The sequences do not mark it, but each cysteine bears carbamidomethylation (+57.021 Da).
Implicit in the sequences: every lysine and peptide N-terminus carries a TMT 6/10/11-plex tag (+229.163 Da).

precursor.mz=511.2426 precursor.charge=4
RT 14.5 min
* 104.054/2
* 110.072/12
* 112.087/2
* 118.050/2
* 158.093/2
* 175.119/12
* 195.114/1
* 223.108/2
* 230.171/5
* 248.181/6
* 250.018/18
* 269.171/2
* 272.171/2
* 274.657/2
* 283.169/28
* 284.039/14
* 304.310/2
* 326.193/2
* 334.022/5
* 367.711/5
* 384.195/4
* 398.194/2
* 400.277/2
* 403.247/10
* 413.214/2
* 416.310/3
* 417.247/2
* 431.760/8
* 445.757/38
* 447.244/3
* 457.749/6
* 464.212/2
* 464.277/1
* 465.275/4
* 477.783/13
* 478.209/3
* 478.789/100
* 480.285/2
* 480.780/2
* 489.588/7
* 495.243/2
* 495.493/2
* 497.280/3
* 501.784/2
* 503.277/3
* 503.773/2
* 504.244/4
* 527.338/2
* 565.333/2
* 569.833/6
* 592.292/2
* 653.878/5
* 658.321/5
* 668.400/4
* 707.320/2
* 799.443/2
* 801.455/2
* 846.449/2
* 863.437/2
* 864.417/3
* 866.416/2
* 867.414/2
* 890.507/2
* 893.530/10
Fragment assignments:
104.054 → immonium M
110.072 → immonium H
112.087 → immonium R-NH3
158.093 → y1-NH3
175.119 → y1
230.171 → whole tag
272.171 → y2
274.657 → y4-NH3++
283.169 → y4++
398.194 → b5++
478.209 → b6++
495.243 → precursor-CH4SO++++
495.493 → precursor-CH4SO++++ isotope
504.244 → b2
565.333 → y4
658.321 → b4
Peptide candidates:
1) NCPGHCLM[Oxidation]FDHRPR 0.98
Molecular formula: C82[13C]4H133N28[15N]O23S3
Precursor mass error: +0.8 ppm
Matched intensity: 21%
Neutral mass: 2040.941 Da
Termini: one end was not made by the enzyme
Stretches of unproven order: N1-C2, P3-G4, L7-D10, H11-R12

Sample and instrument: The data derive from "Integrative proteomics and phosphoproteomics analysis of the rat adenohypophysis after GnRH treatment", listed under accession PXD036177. Species sampled: Rattus norvegicus. Experimental condition: material: adenohypophysis; multiplexed conditions: negative control and GnRH (gonadorelin) treated. Protein cleavage by trypsin. Which instrument and fragmentation? Q Exactive HF and HCD.